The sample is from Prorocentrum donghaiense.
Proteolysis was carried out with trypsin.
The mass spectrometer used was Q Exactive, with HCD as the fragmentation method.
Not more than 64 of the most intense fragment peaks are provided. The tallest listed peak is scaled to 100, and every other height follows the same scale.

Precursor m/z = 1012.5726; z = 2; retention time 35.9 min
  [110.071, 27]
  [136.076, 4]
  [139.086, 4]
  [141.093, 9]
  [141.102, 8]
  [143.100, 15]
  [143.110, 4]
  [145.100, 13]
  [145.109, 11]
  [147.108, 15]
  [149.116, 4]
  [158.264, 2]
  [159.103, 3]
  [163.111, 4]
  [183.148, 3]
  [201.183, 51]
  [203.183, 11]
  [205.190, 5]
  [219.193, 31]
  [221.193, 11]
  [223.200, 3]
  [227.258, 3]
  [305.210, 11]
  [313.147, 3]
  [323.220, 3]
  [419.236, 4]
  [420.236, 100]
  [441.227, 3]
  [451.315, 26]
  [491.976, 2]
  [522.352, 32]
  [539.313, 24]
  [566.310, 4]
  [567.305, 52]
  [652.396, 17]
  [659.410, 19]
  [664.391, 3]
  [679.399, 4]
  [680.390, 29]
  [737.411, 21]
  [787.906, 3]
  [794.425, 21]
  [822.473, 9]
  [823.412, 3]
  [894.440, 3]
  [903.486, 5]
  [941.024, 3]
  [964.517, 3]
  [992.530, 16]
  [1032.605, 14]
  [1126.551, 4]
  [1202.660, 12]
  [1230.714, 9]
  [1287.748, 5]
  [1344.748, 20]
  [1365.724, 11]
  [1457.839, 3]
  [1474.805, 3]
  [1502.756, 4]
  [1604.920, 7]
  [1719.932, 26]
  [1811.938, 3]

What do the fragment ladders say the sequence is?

The precursor at m/z 1012.5726, charge 2+, has a neutral mass of 2023.131 Da.

Reading the y ions from the C-terminus, with water plus a proton (19.018) as the start:
y1 451.315: +432.297 = K(+304.21)
y2 522.352: +71.037 = A
y3 659.410: +137.058 = H
y4 822.473: +163.063 = Y
y6 1032.605: +210.132 = a mass that would fit L/I + P
y8 1230.714: +198.109 = a mass that would fit P + T
y9 1287.748: +57.034 = G
y11 1457.839: +170.091 = a mass that would fit A + V, or G + L/I
y12 1604.920: +147.081 = F
Gap from the last y ion to MH+: 419.22 = D with the terminal +304.21

From the N-terminus, the b series, with one proton (1.007) as its origin:
b1 420.236: +419.229 = D with the terminal +304.21
b2 567.305: +147.069 = F
b3 680.390: +113.085 = L/I
b4 737.411: +57.021 = G
b5 794.425: +57.014 = G
b7 992.530: +198.105 = a mass that would fit P + T
b9 1202.660: +210.130 = a mass that would fit L/I + P
b10 1365.724: +163.064 = Y
How far from the last b ion to MH+ minus water? 640.40 = a stretch that the mass alone does not identify

Combined: (+304.21)-DFLGG[gap 198.105][gap 210.130]YHAK(+304.21). These steps give only the mass of each gap. Mass does not tell L from I, so L stands for either.

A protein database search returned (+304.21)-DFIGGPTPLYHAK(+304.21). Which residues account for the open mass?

PT accounts for the 198.105 gap (calc. 198.100).
PL accounts for the 210.130 gap (calc. 210.137).
The peptide's calculated mass is 2023.135 Da.

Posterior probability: 99%
Peak annotations: y1 +K(+304.21) at 451.315, y2 +A at 522.352, y3 +H at 659.410, y4 +Y at 822.473, y6 +PL at 1032.605, y8 +PT at 1230.714, y9 +G at 1287.748, y10 +G at 1344.748, y11 +I at 1457.839, y12 +F at 1604.920, b1 +(+304.21)-D at 420.236, b2 +F at 567.305, b3 +I at 680.390, b4 +G at 737.411, b5 +G at 794.425, b7 +PT at 992.530, b9 +PL at 1202.660, b10 +Y at 1365.724, a2 at 539.313, a3 at 652.396, int. GGPT at 313.147, Imm-H at 110.071, Imm-Y at 136.076, cleaved tag at 305.210